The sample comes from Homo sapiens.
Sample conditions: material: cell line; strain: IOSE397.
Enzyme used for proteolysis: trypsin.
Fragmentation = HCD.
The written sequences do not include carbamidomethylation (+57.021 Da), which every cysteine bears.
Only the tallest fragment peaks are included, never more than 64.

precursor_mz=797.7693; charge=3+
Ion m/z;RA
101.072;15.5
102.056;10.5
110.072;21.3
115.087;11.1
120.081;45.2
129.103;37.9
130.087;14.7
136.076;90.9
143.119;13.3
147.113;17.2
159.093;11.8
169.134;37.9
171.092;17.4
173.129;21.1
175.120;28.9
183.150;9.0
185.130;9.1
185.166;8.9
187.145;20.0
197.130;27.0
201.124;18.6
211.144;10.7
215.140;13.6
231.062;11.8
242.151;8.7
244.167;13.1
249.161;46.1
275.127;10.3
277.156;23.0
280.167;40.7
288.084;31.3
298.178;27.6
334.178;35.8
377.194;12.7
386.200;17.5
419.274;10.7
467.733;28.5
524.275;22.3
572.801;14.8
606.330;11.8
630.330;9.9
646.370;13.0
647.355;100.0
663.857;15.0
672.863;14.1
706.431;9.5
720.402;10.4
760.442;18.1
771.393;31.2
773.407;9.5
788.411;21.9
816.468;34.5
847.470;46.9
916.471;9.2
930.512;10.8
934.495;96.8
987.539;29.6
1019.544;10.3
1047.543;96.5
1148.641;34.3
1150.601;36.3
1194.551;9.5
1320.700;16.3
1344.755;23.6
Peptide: HHGPQTLYLPVTLSSIPVFQ(deam)R
How sure: 99%
Alternatives: none
PTMs: deamidation on Q20 | Elemental formula: C111H171N29O30 | Calculated mass: 2390.2747 Da | Precursor mass error: +4.8 ppm | Bonds covered: 12 of 20 | Species: Homo sapiens | Measured neutral mass: 2390.286 Da | Residues the ladder does not order: G3-L7, P17-Q20
Peak annotations: 175.120 y(1); 647.355 y(5); 760.442 y(6); 847.470 y(7); 934.495 y(8); 1148.641 y(10); 1344.755 y(12); 275.127 b(2); 771.393 b(7); 386.200 b(7)++; 467.733 b(8)++; 1047.543 b(9); 524.275 b(9)++; 572.801 b(10)++; 672.863 b(12)++; 630.330 y(5)-NH3; 377.194 b(7)-H2O++; 663.857 b(12)-H2O++; 720.402 b(13)-H2O++; 1019.544 a(9); 169.134 int. PV-CO; 173.129 int. VT-CO; 183.150 int. LP-CO; 187.145 int. TL-CO; 197.130 int. PV; 201.124 int. VT; 211.144 int. LP; 215.140 int. TL; 249.161 int. LY-CO; 277.156 int. LY; 280.167 int. PVT-H2O; 298.178 int. PVT; 101.072 immonium Q; 110.072 immonium H; 120.081 immonium F; 136.076 immonium Y